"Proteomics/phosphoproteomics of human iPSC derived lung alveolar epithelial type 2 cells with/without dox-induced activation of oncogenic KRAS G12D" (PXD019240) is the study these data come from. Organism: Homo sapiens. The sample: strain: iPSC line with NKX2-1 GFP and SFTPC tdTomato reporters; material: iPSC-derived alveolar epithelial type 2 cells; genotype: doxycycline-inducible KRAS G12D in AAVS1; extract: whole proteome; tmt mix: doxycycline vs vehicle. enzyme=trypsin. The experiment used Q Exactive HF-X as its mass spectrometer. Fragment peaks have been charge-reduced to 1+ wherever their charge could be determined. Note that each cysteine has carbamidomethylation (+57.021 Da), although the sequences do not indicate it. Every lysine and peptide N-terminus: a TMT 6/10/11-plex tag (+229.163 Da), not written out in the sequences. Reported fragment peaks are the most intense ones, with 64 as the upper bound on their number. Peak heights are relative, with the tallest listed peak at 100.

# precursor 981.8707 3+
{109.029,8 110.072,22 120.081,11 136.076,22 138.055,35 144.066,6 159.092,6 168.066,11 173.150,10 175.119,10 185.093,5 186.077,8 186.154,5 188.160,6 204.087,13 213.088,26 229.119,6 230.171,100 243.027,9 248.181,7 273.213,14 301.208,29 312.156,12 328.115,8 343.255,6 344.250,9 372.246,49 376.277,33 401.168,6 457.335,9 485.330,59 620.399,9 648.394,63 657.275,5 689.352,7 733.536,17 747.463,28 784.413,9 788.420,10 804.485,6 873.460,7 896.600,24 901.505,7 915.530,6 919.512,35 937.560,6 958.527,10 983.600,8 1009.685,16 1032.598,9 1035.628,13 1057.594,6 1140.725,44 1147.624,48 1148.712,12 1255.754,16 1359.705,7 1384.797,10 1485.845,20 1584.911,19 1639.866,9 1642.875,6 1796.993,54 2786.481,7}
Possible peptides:
#1 AALYVGDLDPDVTEDMLYKK (prob. 99%)
Mods: only the fixed ones
Theoretical neutral mass: 2942.5919 Da
Error: -0.6 ppm
Matched intensity: 74%
Cleavages seen: 18 of 19
From protein: Polyadenylate-binding protein 5 (PABPC5, Q96DU9)
Residues: 18-37
Peak labels:
* 136.076 = Y immonium
* 185.093 = internal DP-CO
* 213.088 = internal DP
* 229.119 = internal DL
* 230.171 = cleaved tag
* 273.213 = a1
* 301.208 = b1
* 312.156 = internal PDV
* 328.115 = internal DPD
* 344.250 = a2
* 372.246 = b2
* 376.277 = y1
* 401.168 = internal GDLD
* 457.335 = a3
* 485.330 = b3
* 620.399 = a4
* 648.394 = b4
* 657.275 = internal PDVTED
* 733.536 = y2
* 747.463 = b5
* 804.485 = b6
* 896.600 = y3
* 901.505 = b7-H2O
* 919.512 = b7
* 1009.685 = y4
* 1032.598 = b8
* 1140.725 = y5
* 1147.624 = b9
* 1255.754 = y6
* 1359.705 = b11
* 1384.797 = y7
* 1485.845 = y8
* 1584.911 = y9
* 1796.993 = y11